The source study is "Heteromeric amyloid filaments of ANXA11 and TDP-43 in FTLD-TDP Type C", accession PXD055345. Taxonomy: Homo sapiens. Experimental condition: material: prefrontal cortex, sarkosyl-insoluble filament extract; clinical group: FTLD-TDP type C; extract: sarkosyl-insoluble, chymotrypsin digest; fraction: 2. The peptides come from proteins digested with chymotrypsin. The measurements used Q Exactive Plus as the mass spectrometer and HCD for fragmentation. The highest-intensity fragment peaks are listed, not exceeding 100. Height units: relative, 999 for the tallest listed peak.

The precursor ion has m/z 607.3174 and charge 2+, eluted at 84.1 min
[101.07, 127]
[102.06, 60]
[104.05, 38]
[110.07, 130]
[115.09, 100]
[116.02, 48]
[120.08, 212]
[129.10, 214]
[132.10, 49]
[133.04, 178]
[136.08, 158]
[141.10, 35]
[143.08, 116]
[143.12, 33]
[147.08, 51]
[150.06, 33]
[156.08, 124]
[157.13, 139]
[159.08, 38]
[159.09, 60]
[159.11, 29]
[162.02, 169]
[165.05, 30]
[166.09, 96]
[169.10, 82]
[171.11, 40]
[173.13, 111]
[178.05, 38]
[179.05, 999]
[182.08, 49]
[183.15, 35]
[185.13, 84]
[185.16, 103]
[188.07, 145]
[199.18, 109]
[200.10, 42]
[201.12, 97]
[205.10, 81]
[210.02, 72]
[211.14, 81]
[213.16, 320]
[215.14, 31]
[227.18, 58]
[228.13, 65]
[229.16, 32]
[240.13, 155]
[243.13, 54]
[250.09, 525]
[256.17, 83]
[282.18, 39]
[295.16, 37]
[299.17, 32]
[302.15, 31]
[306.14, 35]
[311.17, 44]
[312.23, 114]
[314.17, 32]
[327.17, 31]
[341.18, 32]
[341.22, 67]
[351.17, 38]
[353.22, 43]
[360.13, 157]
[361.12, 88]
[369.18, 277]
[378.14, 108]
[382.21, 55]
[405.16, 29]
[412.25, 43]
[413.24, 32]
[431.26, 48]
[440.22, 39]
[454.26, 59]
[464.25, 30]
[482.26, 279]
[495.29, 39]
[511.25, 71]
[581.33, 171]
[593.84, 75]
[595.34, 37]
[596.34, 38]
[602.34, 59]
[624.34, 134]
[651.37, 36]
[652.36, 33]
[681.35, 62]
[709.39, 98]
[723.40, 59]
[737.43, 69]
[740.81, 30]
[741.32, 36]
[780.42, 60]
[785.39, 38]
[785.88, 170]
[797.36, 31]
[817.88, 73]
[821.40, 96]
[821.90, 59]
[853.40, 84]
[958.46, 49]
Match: AALPAAELVQAC(cam)
Reliability: 99%
Modified residues: carbamidomethylation on C12
Precursor error: +2.5 ppm
Share of listed intensity explained: 44%
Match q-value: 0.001
Source protein: F-box only protein 2 (FBXO2, Q9UK22)
Location: 60-71
Species: Homo sapiens
Observed mass: 1212.620 Da
Cleavage: one end was not made by the enzyme
Labelled peaks: 179.05 y1, 250.09 y2, 482.26 PAAEL internal, 369.18 PAAE internal, 133.04 imm. C(cam), 581.33 PAAELV internal, 360.13 y3-H2O, 240.13 PAA internal, 624.34 b7, 101.07 imm. Q, 143.08 b2, 378.14 y3, 115.09 a2, 361.12 y3-NH3, 256.17 b3, 737.43 b8, 341.22 LVQ internal, 102.06 imm. E, 958.46 y9, 412.25 LVQA internal, 353.22 b4, 495.29 b6, 282.18 ALP internal, 596.34 a7, 413.24 AELV internal, 299.17 VQA internal, 314.17 AEL internal